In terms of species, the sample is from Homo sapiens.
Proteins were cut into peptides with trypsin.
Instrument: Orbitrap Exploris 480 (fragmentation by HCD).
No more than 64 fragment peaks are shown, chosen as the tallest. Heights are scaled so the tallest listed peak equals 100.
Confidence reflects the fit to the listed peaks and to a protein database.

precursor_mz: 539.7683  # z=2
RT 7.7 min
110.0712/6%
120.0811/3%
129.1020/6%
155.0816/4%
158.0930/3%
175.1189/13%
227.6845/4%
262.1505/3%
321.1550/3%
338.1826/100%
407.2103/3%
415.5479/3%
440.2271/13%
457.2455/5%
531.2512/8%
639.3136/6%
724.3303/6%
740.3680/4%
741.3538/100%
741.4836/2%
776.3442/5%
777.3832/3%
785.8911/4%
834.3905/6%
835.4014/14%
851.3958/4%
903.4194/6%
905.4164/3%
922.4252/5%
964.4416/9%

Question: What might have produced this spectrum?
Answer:
  RAPDSVDYR (confident)

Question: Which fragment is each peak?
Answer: y1-NH3 = 158.0930, y1 = 175.1189, y2-NH3 = 321.1550, y2 = 338.1826, b4 = 440.2271, p-NH3 2+ = 531.2512, y5 = 639.3136, b7-NH3 = 724.3303, b7 = 741.3538, y7 = 851.3958, y8-NH3 = 905.4164, y8 = 922.4252

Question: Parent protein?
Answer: Cathepsin K (CTSK, P43235), residues 114 to 122.

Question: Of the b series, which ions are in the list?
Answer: b4 and b7.

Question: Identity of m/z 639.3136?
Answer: Identity of m/z 639.3136: y5 - the last 5 residues (SVDYR), charge 1+.